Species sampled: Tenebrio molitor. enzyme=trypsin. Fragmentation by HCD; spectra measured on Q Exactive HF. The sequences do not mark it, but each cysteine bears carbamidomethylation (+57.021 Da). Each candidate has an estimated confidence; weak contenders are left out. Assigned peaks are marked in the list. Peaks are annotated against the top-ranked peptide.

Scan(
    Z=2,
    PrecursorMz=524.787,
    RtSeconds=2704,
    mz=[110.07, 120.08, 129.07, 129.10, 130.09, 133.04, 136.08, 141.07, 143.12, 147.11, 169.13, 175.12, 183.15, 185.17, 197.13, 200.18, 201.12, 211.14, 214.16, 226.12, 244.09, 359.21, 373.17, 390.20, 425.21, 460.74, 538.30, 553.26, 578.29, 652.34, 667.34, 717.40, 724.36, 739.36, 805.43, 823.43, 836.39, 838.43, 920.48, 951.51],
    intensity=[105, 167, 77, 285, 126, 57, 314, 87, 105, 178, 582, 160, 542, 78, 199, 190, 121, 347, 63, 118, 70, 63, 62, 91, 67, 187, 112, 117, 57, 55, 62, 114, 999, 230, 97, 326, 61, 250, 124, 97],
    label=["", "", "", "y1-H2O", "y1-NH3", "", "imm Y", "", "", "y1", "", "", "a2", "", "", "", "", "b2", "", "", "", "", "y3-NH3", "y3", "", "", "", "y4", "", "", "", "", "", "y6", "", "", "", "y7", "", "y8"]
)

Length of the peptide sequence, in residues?
9 residues in total.

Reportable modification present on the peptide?
No, none to report.

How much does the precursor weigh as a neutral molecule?
The value is 1047.559 Da, the product of (m/z − 1.00728) and 2.

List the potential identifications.
PLVSVYNEK
How sure: confident, 99%
Competing matches: none

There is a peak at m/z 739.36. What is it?
Ion y6 is the peak at m/z 739.36: the last 6 residues (SVYNEK), charge 1+.

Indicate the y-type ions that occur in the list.
y1, y3, y4, y6, y7 and y8.

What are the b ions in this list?
b2.

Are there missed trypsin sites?
Missed sites: 0.